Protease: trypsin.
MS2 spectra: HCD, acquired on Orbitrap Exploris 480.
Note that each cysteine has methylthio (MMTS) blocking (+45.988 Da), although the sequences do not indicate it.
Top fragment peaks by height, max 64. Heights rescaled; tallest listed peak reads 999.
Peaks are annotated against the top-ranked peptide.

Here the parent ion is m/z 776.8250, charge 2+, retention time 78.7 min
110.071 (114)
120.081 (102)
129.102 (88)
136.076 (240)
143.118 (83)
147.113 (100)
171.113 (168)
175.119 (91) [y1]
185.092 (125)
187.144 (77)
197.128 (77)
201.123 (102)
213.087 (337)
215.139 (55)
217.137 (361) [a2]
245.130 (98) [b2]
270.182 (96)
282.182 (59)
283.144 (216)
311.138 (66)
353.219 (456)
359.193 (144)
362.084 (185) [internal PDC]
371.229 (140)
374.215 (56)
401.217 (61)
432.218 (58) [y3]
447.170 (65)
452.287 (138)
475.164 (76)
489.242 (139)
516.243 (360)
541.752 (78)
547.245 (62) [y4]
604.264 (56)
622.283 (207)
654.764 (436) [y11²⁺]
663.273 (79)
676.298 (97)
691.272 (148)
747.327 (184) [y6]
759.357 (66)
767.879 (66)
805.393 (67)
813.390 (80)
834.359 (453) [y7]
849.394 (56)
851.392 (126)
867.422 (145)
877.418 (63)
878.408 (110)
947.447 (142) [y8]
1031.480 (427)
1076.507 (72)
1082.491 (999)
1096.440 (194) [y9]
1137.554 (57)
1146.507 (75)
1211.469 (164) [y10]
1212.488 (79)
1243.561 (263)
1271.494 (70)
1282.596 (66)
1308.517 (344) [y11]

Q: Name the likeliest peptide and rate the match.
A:
1. MLPDCLSAEDEQR (99%)

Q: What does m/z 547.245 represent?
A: m/z 547.245: y4, the last 4 residues (DEQR), charge 1+.

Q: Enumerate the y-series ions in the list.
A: y1, y3, y4, y6, y7, y8, y9, y10 and y11.

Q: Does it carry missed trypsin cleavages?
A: None were missed.